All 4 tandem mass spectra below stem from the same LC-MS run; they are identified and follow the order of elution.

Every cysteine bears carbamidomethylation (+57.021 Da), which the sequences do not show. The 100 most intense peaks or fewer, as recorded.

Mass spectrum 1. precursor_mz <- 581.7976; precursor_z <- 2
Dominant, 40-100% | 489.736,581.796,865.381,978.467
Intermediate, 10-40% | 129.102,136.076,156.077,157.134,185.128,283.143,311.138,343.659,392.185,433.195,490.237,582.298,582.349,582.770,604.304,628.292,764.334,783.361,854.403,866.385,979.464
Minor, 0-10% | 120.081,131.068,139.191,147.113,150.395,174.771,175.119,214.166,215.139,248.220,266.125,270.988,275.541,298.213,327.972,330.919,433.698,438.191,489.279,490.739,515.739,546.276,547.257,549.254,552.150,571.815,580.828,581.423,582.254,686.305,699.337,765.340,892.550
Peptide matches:
1. ALITCDEGKR | confident, 99%
Share of listed intensity explained: 59%; Cleavages seen: 7 of 9; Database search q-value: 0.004; Protein: Acetyl-coenzyme A synthetase 2 (ACS2, Q8NJN3); Residues: 198-207; Order taken from the database: E7-K9
Fragment ions: [(175.119, "y1"), (489.279, "y4"), (604.304, "y5"), (764.334, "y6"), (865.381, "y7"), (433.195, "y7^2"), (978.467, "y8"), (489.736, "y8^2"), (546.276, "y9^2"), (185.128, "b2"), (298.213, "b3"), (157.134, "a2"), (581.796, "precursor^2"), (215.139, "int IT"), (433.698, "y7^2+i"), (490.237, "y8^2+i"), (490.739, "y8^2+2i"), (582.298, "precursor^2+i"), (765.340, "y6+i"), (866.385, "y7+i"), (979.464, "y8+i")]

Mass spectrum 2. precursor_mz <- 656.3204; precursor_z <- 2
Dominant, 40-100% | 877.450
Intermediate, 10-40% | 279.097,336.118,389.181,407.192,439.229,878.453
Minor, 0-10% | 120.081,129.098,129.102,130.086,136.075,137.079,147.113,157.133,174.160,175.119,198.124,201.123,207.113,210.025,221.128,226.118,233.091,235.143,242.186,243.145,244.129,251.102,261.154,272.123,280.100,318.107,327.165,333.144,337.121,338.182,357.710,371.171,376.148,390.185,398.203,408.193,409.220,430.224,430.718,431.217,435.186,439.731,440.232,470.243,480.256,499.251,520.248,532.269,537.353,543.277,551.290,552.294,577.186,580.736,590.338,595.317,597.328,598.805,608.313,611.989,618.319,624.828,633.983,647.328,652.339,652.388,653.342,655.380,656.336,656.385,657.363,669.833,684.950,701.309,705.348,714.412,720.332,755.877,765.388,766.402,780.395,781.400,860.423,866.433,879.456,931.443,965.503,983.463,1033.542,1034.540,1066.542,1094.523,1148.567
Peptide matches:
1. YDGVPQTAAAYR | confident, 99%
Share of listed intensity explained: 80%; Cleavages seen: 11 of 11; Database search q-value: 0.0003; Protein: Aconitate hydratase, mitochondrial (ACO1, P82611); Residues: 638-649; Order taken from the database: none
Fragment ions: [(175.119, "y1"), (338.182, "y2"), (409.220, "y3"), (480.256, "y4"), (551.290, "y5"), (652.339, "y6"), (780.395, "y7"), (877.450, "y8"), (439.229, "y8^2"), (1033.542, "y10"), (1148.567, "y11"), (279.097, "b2"), (336.118, "b3"), (435.186, "b4"), (860.423, "y8-17"), (430.224, "y8-18^2"), (430.718, "y8-17^2"), (318.107, "b3-18"), (251.102, "a2"), (407.192, "a4"), (198.124, "int PQ-28"), (226.118, "int PQ"), (244.129, "int TAA"), (272.123, "int DGV"), (327.165, "int PQT"), (398.203, "int PQTA"), (136.075, "immonium Y"), (137.079, "immonium Y+i"), (280.100, "b2+i"), (337.121, "b3+i"), (408.193, "a4+i"), (431.217, "y8-17^2+i"), (439.731, "y8^2+i"), (440.232, "y8^2+2i"), (552.294, "y5+i"), (653.342, "y6+i"), (781.400, "y7+i"), (878.453, "y8+i"), (879.456, "y8+2i"), (1034.540, "y10+i")]

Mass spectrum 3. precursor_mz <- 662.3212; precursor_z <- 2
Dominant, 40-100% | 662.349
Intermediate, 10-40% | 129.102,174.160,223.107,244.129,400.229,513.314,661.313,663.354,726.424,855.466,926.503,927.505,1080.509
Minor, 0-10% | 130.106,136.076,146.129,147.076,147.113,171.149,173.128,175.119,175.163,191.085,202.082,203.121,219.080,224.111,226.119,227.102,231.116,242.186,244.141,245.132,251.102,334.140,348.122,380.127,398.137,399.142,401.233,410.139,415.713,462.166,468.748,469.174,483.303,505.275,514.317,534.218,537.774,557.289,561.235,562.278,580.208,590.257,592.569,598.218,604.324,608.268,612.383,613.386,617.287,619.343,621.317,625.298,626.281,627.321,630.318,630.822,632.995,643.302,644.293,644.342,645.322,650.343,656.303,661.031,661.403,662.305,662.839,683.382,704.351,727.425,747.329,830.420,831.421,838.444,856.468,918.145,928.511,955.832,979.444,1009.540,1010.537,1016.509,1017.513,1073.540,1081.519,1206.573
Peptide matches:
1. SYM[Oxidation]AENVLRPQ | confident, 99%
Share of listed intensity explained: 50%; Cleavages seen: 9 of 10; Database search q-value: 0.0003; Protein: Secreted protein RBT4 (RBT4, Q5AB48); Residues: 348-358; Order taken from the database: S1-Y2
Fragment ions: [(147.076, "y1"), (244.129, "y2"), (400.229, "y3"), (513.314, "y4"), (612.383, "y5"), (726.424, "y6"), (855.466, "y7"), (926.503, "y8"), (1073.540, "y9"), (251.102, "b2"), (398.137, "b3"), (469.174, "b4"), (598.218, "b5"), (1080.509, "b9"), (226.119, "y2-18"), (227.102, "y2-17"), (838.444, "y7-17"), (1009.540, "y9-64"), (334.140, "b3-64"), (380.127, "b3-18"), (534.218, "b5-64"), (580.208, "b5-18"), (747.329, "b7-64"), (1016.509, "b9-64"), (223.107, "a2"), (630.318, "precursor-64^2"), (191.085, "int M[Oxidation]A-28"), (219.080, "int M[Oxidation]A"), (348.122, "int M[Oxidation]AE"), (462.166, "int M[Oxidation]AEN"), (483.303, "int NVLR"), (136.076, "immonium Y"), (224.111, "a2+i"), (245.132, "y2+i"), (399.142, "b3+i"), (401.233, "y3+i"), (514.317, "y4+i"), (613.386, "y5+i"), (630.822, "precursor-64^2+i"), (727.425, "y6+i"), (856.468, "y7+i"), (927.505, "y8+i"), (928.511, "y8+2i"), (1010.537, "y9-64+i"), (1017.513, "b9-64+i"), (1081.519, "b9+i")]

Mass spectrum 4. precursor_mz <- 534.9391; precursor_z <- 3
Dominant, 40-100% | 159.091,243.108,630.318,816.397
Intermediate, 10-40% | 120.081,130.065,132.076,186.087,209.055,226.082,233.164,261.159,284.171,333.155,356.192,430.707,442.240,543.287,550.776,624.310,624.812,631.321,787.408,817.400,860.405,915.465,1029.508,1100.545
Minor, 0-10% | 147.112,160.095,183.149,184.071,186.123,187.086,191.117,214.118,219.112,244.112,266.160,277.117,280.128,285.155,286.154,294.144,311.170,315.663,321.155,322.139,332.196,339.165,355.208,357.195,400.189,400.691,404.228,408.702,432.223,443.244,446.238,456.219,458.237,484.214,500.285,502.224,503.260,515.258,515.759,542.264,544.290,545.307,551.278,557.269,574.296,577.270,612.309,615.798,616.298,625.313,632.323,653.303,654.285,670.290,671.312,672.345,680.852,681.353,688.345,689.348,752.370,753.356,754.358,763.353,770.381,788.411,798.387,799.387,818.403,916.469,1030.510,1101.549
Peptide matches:
1. NQLFANVWSTSAHK | confident, 99%
Share of listed intensity explained: 81%; Cleavages seen: 12 of 13; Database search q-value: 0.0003; Protein: Secreted aspartic protease 6 (SAP6, Q5AC08); Residues: 184-197; Order taken from the database: N1-Q2
Fragment ions: [(147.112, "y1"), (284.171, "y2"), (355.208, "y3"), (442.240, "y4"), (543.287, "y5"), (630.318, "y6"), (315.663, "y6^2"), (816.397, "y7"), (408.702, "y7^2"), (915.465, "y8"), (458.237, "y8^2"), (1029.508, "y9"), (515.258, "y9^2"), (1100.545, "y10"), (550.776, "y10^2"), (624.310, "y11^2"), (680.852, "y12^2"), (243.108, "b2"), (356.192, "b3"), (503.260, "b4"), (574.296, "b5"), (688.345, "b6"), (787.408, "b7"), (266.160, "y2-18"), (612.309, "y6-18"), (798.387, "y7-18"), (400.189, "y7-17^2"), (542.264, "y10-17^2"), (615.798, "y11-17^2"), (672.345, "y12-17^2"), (226.082, "b2-17"), (339.165, "b3-17"), (557.269, "b5-17"), (671.312, "b6-17"), (770.381, "b7-17"), (186.087, "int AN"), (186.123, "int NV-28"), (191.117, "int FA-28"), (214.118, "int NV"), (219.112, "int FA"), (233.164, "int LF-28"), (261.159, "int LF"), (285.155, "int ANV"), (286.154, "int VW"), (332.196, "int LFA"), (333.155, "int FAN"), (432.223, "int FANV"), (446.238, "int LFAN"), (120.081, "immonium F"), (159.091, "immonium W"), (160.095, "immonium W+i"), (244.112, "b2+i"), (357.195, "b3+i"), (400.691, "y7-17^2+i"), (443.244, "y4+i"), (515.759, "y9^2+i"), (544.290, "y5+i"), (551.278, "y10^2+i"), (616.298, "y11-17^2+i"), (624.812, "y11^2+i"), (625.313, "y11^2+2i"), (631.321, "y6+i"), (632.323, "y6+2i"), (681.353, "y12^2+i"), (689.348, "b6+i"), (788.411, "b7+i"), (799.387, "y7-18+i"), (817.400, "y7+i"), (818.403, "y7+2i"), (916.469, "y8+i"), (1030.510, "y9+i"), (1101.549, "y10+i")]

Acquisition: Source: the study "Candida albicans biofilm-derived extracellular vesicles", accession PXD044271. The material is from Candida albicans. Proteomic identification of proteins carried by extracellular vesicles isolated from 48-h biofilms of Candida albicans, used to study the vesicles' roles in caspofungin tolerance, biofilm detachment and proteolytic activity. The deposited run covers vesicles from strain SC5314. Recorded for this sample: strain: SC5314; material: biofilm-derived extracellular vesicles; medium: RPMI 1640 with HEPES; time: 48 h biofilm growth. Protease: trypsin. The instrument was Q Exactive HF.